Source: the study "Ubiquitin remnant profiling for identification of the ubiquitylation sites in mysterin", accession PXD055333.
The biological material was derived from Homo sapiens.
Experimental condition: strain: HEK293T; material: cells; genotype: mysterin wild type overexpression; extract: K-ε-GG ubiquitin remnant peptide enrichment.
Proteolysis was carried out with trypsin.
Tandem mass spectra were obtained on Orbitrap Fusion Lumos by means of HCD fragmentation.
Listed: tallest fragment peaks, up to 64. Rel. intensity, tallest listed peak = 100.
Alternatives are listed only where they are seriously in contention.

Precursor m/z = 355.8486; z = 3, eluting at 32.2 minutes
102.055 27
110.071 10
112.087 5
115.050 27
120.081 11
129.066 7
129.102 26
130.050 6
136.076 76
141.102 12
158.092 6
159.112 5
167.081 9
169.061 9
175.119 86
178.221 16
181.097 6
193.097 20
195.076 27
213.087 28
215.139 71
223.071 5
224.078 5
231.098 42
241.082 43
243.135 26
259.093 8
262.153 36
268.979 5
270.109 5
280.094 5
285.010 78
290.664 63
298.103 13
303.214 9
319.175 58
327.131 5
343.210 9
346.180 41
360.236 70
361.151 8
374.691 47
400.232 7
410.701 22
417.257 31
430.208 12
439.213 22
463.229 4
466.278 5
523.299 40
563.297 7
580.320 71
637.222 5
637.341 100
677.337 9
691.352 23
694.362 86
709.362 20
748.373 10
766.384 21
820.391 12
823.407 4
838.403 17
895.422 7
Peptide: IEEGGYK[GG]R [0.99]
Formula: C45H72N14O16
Calculated mass: 1064.5251 Da
Error: -1.0 ppm
Intensity explained: 53%
Bonds covered: 6 of 7
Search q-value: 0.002
Precursor neutral mass: 1064.524 Da
Order taken from the database: I1-E2
Peak labels: y1 +R at 175.12 | y2 +K[GG] at 417.26 | y3 +Y at 580.32 | y3^2 at 290.66 | y4 +G at 637.34 | y4^2 at 319.18 | y5 +G at 694.36 | y6 +E at 823.41 | b2 +IE at 243.14 | y1-17 at 158.09 | y2-17 at 400.23 | y3-17 at 563.30 | y5-17 at 677.34 | a2 at 215.14 | int. GG at 115.05 | int. EE-28 at 231.10 | int. EE-18 at 241.08 | int. EE at 259.09 | int. GYK[GG] at 463.23 | immonium E at 102.06 | immonium R-17 at 112.09 | immonium Y at 136.08